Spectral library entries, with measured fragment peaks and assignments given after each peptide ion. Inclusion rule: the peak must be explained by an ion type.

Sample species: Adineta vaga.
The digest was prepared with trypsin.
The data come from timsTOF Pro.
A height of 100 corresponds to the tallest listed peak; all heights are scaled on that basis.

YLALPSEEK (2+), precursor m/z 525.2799
249.160 ... 15 = a2;
258.144 ... 6 = y2-H2O;
277.153 ... 9 = b2;
286.139 ... 2 = y5-H2O++;
346.125 ... 2 = SEE internal;
348.190 ... 9 = b3;
405.200 ... 2 = y3;
443.177 ... 7 = PSEE internal;
492.235 ... 8 = y4;
516.283 ... 2 = precursor-H2O++;
516.775 ... 4 = precursor-NH3++;
571.278 ... 7 = y5-H2O;
589.284 ... 100 = y5;
627.346 ... 14 = b6-H2O;
684.358 ... 4 = y6-H2O;
702.368 ... 19 = y6;
773.404 ... 55 = y7;
875.457 ... 8 = a8;
886.490 ... 12 = y8;
903.460 ... 13 = b8
How sure: secure, 99%

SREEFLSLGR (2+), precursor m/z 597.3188
244.142 ... 24 = b2;
432.260 ... 29 = y4;
485.198 ... 35 = b4-NH3;
502.225 ... 28 = b4;
545.290 ... 27 = y9-NH3++;
545.339 ... 49 = y5;
553.802 ... 15 = y9++;
588.315 ... 78 = precursor-H2O++;
649.286 ... 42 = b5;
692.409 ... 100 = y6;
745.352 ... 15 = b6-NH3;
762.376 ... 51 = b6;
821.418 ... 28 = a7;
821.454 ... 49 = y7;
831.403 ... 20 = b7-H2O;
849.409 ... 39 = b7;
950.497 ... 90 = y8;
962.484 ... 24 = b8
How sure: secure, 99%

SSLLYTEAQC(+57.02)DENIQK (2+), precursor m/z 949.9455
257.161 ... 22 = y2-H2O;
270.145 ... 95 = b3-H2O;
275.172 ... 28 = y2;
288.158 ... 17 = b3;
388.252 ... 17 = y3;
401.240 ... 100 = b4;
502.303 ... 31 = y4;
546.291 ... 19 = b5-H2O;
564.304 ... 69 = b5;
613.323 ... 17 = y5-H2O;
631.334 ... 25 = y5;
647.342 ... 34 = b6-H2O;
665.357 ... 52 = b6;
746.372 ... 68 = y6;
749.825 ... 80 = y12++;
776.387 ... 19 = b7-H2O;
794.398 ... 44 = b7;
806.378 ... 39 = y13++;
906.402 ... 31 = y7;
940.934 ... 26 = precursor-H2O++;
975.480 ... 33 = b9-H2O;
993.487 ... 38 = b9;
1034.467 ... 24 = y8;
1105.490 ... 43 = y9;
1106.491 ... 51 = y9 isotope;
1234.531 ... 40 = y10;
1335.588 ... 42 = y11;
1498.654 ... 23 = y12
How sure: secure, 99%

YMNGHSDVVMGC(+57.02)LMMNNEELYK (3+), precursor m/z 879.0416
310.178 ... 14 = y2;
423.263 ... 9 = y3;
462.186 ... 10 = MGC(+57.02)L internal;
520.739 ... 8 = y8++;
552.304 ... 12 = y4;
567.741 ... 27 = b10++;
586.257 ... 12 = y9++;
596.250 ... 9 = b11++;
642.810 ... 14 = y10++;
667.268 ... 7 = b12-H2O++;
676.266 ... 50 = b12++;
681.349 ... 23 = y5;
722.818 ... 8 = y11++;
732.808 ... 59 = b13++;
733.309 ... 62 = b13++ isotope;
751.330 ... 21 = y12++;
795.391 ... 47 = y6;
798.331 ... 28 = b14++;
805.293 ... 10 = b7;
816.856 ... 8 = y13++;
863.844 ... 9 = b15++;
873.370 ... 11 = precursor-NH3+++;
892.405 ... 15 = y7-NH3;
904.362 ... 46 = b8;
909.431 ... 100 = y7;
1003.431 ... 64 = b9;
1040.470 ... 89 = y8;
1042.409 ... 7 = b18++;
1106.931 ... 7 = b19++;
1134.476 ... 18 = b10;
1135.473 ... 21 = b10 isotope;
1171.512 ... 64 = y9;
1191.487 ... 12 = b11;
1284.594 ... 8 = y10
How sure: secure, 99%